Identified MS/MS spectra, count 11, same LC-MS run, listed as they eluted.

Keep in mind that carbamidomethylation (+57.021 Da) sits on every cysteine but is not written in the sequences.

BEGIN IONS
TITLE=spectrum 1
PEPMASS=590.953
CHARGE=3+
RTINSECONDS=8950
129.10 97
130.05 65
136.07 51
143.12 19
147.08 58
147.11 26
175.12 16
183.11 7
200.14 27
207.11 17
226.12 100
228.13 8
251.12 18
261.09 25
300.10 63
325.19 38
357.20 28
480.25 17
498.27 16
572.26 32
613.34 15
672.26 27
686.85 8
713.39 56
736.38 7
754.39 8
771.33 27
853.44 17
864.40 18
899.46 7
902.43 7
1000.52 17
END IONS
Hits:
- EGMEPQVFVQQHTLQ [90%]
Fragment annotation: 130.05: y1-NH3 | 147.08: y1 | 300.10: b3-H2O | 325.19: int PQV | 480.25: y4-H2O | 498.27: y4 | 672.26: b6 | 736.38: y6-H2O | 754.39: y6 | 771.33: b7 | 853.44: y7 | 1000.52: y8

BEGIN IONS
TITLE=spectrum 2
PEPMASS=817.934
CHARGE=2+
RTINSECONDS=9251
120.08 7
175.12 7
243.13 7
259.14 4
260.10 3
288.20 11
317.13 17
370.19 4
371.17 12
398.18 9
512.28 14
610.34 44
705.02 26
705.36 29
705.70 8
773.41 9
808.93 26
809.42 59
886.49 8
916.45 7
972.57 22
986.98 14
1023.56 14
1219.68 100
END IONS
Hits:
- QMGVPVHINIEEIR [99%]
Fragment annotation: 175.12: y1 | 243.13: int IE | 260.10: b2 | 288.20: y2 | 317.13: b3 | 398.18: b4-H2O | 512.28: y8++ | 610.34: y10++ | 773.41: y6 | 808.93: parent-H2O++ | 809.42: parent-NH3++ | 886.49: y7 | 1023.56: y8 | 1219.68: y10

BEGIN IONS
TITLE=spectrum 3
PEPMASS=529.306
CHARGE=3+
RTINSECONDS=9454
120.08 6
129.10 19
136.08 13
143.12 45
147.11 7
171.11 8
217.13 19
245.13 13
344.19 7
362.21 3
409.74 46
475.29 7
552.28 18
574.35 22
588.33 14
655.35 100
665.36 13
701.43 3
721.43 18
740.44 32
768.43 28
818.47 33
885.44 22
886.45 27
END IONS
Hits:
- ARLDAAGIPFVINTK [99%]
Fragment annotation: 120.08: immonium F | 129.10: y1-H2O | 143.12: int GI-CO | 147.11: y1 | 171.11: int GI | 217.13: int PF-CO | 245.13: int PF | 344.19: y3-H2O | 362.21: y3 | 409.74: y7++ | 475.29: y4 | 574.35: y5 | 655.35: b7 | 721.43: y6 | 740.44: a8 | 768.43: b8 | 818.47: y7

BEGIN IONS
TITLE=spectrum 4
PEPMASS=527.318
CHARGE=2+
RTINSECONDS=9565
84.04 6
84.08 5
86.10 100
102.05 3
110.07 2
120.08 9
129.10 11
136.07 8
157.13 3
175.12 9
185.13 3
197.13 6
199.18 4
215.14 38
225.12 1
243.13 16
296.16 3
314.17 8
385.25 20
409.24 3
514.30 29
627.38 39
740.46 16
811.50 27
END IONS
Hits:
- ELALIEPLR [90%]
- ELALLEPLR [5%]
- ELAILEPLR [5%]
Fragment annotation (top candidate): 84.04: immonium E-H2O | 86.10: immonium L/I | 102.05: a1 | 157.13: int LA-CO | 175.12: y1 | 185.13: int LA | 215.14: a2 | 225.12: b2-H2O | 243.13: b2 | 296.16: b3-H2O | 314.17: b3 | 385.25: y3 | 409.24: b4-H2O | 514.30: y4 | 627.38: y5 | 740.46: y6 | 811.50: y7

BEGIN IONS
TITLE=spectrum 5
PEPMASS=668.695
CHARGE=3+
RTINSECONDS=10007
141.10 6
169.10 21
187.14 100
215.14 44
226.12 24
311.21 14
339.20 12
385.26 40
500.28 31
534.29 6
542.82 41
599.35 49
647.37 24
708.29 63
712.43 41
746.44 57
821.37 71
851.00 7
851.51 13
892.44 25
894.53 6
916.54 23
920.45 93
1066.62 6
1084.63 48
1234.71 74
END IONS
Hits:
- RSGYEDLVPAGIVLTGGTAK [90%]
Fragment annotation: 141.10: int PA-CO | 169.10: int PA | 226.12: int PAG | 339.20: int PAGI | 534.29: y6 | 542.82: y12++ | 647.37: y7 | 708.29: b6 | 746.44: y8 | 821.37: b7 | 916.54: y10 | 920.45: b8 | 1066.62: y12-H2O | 1084.63: y12
Likely co-fragmented peptide: TLSPLAGKPAPASVLVDIPR, 3+, precursor 668.06. Ions: 215.14: b2 | 385.26: y3 | 500.28: y4 | 599.35: y5 | 712.43: y6 | 1234.71: y12

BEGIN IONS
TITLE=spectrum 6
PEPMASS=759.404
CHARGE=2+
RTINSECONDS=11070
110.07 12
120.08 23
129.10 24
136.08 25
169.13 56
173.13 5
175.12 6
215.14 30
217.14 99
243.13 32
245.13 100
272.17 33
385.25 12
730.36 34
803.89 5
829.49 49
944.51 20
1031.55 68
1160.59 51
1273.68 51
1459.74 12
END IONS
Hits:
- LMLESDAPYLLPR [99%]
Fragment annotation: 136.08: immonium Y | 175.12: y1 | 215.14: int LE-CO | 217.14: a2 | 243.13: int LE | 245.13: b2 | 272.17: y2 | 385.25: y3 | 829.49: y7 | 944.51: y8 | 1031.55: y9 | 1160.59: y10 | 1273.68: y11

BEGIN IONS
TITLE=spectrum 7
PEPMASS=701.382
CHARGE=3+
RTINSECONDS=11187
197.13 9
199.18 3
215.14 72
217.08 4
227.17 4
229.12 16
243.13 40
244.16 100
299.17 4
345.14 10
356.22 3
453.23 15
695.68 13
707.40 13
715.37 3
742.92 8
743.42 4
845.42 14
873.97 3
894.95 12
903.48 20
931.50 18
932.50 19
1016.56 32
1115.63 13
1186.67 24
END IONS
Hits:
- ELIDFAGGIAVLNTGHLHPK [90%]
Fragment annotation: 199.18: int LI-CO | 215.14: a2 | 227.17: int LI | 229.12: int ID | 243.13: b2 | 244.16: y2 | 299.17: int AGGI | 356.22: b3 | 453.23: b4-H2O | 707.40: y14++ | 742.92: y15++ | 873.97: y17++ | 903.48: y8 | 1016.56: y9 | 1115.63: y10 | 1186.67: y11

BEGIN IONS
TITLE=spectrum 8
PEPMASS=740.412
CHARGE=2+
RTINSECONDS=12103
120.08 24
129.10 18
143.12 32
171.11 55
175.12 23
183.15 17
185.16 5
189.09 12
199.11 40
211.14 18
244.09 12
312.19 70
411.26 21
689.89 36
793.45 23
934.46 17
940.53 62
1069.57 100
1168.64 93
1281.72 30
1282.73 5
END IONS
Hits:
- TPIVEFTELFKR [99%]
Fragment annotation: 120.08: immonium F | 171.11: a2 | 175.12: y1 | 183.15: int PI-CO | 199.11: b2 | 211.14: int PI | 312.19: b3 | 411.26: b4 | 689.89: y11++ | 793.45: y6 | 940.53: y7 | 1069.57: y8 | 1168.64: y9 | 1281.72: y10

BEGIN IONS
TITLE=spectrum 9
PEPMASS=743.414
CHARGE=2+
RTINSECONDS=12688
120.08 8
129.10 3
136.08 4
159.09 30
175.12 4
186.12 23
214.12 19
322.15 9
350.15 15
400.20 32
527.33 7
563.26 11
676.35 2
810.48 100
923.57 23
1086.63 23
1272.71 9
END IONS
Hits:
- NVWYLPSVPALAR [99%]
Fragment annotation: 136.08: immonium Y | 159.09: immonium W | 175.12: y1 | 186.12: a2 | 214.12: b2 | 322.15: int WY-CO | 350.15: int WY | 400.20: b3 | 527.33: y5 | 563.26: b4 | 676.35: b5 | 810.48: y8 | 923.57: y9 | 1086.63: y10 | 1272.71: y11

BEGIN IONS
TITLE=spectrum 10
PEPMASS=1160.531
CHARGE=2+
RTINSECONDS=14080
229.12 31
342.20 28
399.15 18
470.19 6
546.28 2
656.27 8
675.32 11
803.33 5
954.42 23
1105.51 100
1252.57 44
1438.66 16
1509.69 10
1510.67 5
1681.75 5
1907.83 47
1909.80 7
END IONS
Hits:
- VELAPEGDAWFPAFDEGQWR [99%]
Fragment annotation: 229.12: b2 | 342.20: b3 | 399.15: int PEGD | 470.19: int PEGDA | 546.28: y4 | 656.27: int PEGDAW | 675.32: y5 | 954.42: y16++ | 1105.51: y9 | 1252.57: y10 | 1438.66: y11 | 1509.69: y12 | 1681.75: y14 | 1907.83: y16

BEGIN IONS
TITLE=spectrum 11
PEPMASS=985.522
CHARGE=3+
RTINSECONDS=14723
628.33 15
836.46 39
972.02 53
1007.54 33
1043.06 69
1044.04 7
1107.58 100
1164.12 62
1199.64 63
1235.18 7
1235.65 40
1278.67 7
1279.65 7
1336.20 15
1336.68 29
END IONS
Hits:
- GLLDSAAIEAAGVDGSLRPEQLDLAAFVR [90%]
Fragment annotation: 628.33: b7 | 836.46: y15++ | 972.02: y18++ | 1007.54: y19++ | 1043.06: y20++ | 1107.58: y21++ | 1164.12: y22++ | 1199.64: y23++ | 1235.18: y24++ | 1278.67: y25++ | 1336.20: y26++

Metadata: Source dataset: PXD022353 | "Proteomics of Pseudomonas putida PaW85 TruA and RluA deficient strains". The sample derives from Pseudomonas putida KT2440. Sample details: strain: PaW85 (KT2440 isogenic); material: whole cells; genotype: rluA deletion; medium: M9 glucose + casamino acids; time: mid-log phase. enzyme=trypsin. The experiment used LTQ Orbitrap XL as its mass spectrometer.